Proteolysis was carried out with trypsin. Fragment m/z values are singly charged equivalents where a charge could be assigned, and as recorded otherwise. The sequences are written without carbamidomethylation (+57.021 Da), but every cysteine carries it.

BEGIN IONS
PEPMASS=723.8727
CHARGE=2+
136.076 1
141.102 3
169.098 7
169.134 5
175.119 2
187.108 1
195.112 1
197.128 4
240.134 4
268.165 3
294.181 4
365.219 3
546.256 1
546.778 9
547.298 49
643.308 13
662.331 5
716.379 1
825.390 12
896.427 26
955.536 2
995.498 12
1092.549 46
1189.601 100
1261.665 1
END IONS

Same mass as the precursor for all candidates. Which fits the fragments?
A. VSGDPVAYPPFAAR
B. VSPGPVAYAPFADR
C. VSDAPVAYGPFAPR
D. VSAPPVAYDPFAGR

D
Matches (b and y ions) = 2 for A, 2 for B, 2 for C and 10 for D.

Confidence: 0.99
Labelled peaks: imm. Y (136.076), b2-H2O (169.098), int PV-CO (169.134), y1 (175.119), b2 (187.108), int PP (195.112), int PV (197.128), b3-H2O (240.134), int PVA (268.165), int PPV (294.181), int APPV (365.219), int PVAYD (546.256), y10++ (546.778), y5 (547.298), int PPVAYD (643.308), y6 (662.331), y7 (825.390), y8 (896.427), y9 (995.498), y10 (1092.549), y11 (1189.601)